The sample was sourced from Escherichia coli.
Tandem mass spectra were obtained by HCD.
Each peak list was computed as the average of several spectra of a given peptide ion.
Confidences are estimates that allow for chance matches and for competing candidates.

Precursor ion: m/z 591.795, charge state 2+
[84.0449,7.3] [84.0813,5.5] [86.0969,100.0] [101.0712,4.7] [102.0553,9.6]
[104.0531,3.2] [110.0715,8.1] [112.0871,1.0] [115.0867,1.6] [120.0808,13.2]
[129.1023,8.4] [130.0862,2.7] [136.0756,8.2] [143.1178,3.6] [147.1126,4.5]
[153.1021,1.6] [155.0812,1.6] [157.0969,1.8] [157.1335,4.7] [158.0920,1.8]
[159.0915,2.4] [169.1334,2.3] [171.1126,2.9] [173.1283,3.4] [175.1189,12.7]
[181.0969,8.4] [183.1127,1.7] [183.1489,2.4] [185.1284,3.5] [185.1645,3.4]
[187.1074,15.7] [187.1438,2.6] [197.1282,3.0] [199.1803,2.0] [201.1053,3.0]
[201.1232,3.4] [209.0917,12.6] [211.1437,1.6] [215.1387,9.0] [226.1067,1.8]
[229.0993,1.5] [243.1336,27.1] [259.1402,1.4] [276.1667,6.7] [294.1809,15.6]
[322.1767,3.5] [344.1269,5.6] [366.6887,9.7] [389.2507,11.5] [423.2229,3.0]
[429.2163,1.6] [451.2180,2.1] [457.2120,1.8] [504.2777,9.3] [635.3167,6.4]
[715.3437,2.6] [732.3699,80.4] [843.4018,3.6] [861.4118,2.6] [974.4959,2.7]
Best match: Q[Gln->pyro-Glu]PLEPMDITR (almost certain, 99%)
Formula: C51H83N13O17S; Calculated monoisotopic mass: 1181.5751 Da; Matched intensity: 77%; Backbone bonds with an ion: 8 of 9; Protein: Aldehyde reductase YahK (yahK, P75691); Location: 13-22
Fragment matches: a1 at 84.0449, imm. L/I at 86.0969, imm. E at 102.0553, imm. M at 104.0531, imm. R-NH3 at 112.0871, y1-NH3 at 158.0920, y1 at 175.1189, a2 at 181.0969, PL-CO internal at 183.1489, IT-CO internal at 187.1438, IT-H2O internal at 197.1282, PM-CO internal at 201.1053, b2 at 209.0917, PL internal at 211.1437, IT internal at 215.1387, PM internal at 229.0993, LE internal at 243.1336, y2-NH3 at 259.1402, y2 at 276.1667, a3 at 294.1809, b3 at 322.1767, PMD internal at 344.1269, y6²⁺ at 366.6887, y3 at 389.2507, a4 at 423.2229, b4 at 451.2180, PMDI internal at 457.2120, y4 at 504.2777, y5 at 635.3167, y6-NH3 at 715.3437, y6 at 732.3699, y7-H2O at 843.4018, y7 at 861.4118, y8 at 974.4959